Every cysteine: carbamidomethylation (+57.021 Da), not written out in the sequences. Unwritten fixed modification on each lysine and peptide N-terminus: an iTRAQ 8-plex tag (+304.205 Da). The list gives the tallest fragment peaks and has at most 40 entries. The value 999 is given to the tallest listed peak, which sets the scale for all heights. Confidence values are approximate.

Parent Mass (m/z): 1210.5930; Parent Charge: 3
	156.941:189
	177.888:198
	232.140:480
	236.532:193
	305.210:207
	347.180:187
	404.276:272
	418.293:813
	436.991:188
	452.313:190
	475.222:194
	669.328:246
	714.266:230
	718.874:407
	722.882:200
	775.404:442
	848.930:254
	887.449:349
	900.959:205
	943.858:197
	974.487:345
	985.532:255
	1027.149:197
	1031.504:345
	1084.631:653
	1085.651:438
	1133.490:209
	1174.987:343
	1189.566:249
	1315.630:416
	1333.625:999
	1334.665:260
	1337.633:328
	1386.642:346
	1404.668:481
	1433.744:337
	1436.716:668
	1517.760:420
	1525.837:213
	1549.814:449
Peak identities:
| m/z | ion |
|---|---|
| 232.140 | y(2) |
| 887.449 | y(8) |
| 974.487 | y(9) |
| 1031.504 | y(10) |
| 1189.566 | y(12) |
| 1333.625 | y(14) |
| 1404.668 | y(15) |
| 1517.760 | y(16) |
| 404.276 | b(1) |
| 1337.633 | b(10) |
| 1436.716 | b(11) |
| 1549.814 | b(12) |
| 1315.630 | y(14)-18 |
| 1386.642 | y(15)-18 |
| 475.222 | int(DVLM[Oxidation]) |
| 305.210 | cleaved tag |
Peptide call: VIM[Oxidation]GDIDTGDVLM[Oxidation]TSEVLAGSSAGSPQTTLDGR
ID confidence: 90%
Modified residues: oxidation on M3 and oxidation on M13 | Monoisotopic mass: 3628.7755 Da | Mass error: -5.0 ppm | Matched intensity: 48% | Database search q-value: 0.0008 | Measured neutral mass: 3628.757 Da

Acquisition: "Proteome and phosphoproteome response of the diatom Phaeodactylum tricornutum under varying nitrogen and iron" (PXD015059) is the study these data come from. Sample source (organism): Phaeodactylum tricornutum. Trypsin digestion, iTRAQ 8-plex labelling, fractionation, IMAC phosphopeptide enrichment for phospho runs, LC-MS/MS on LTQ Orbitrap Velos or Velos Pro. Sample details: material: cells. Proteolysis was carried out with trypsin. Instrument for these spectra: LTQ Orbitrap Velos.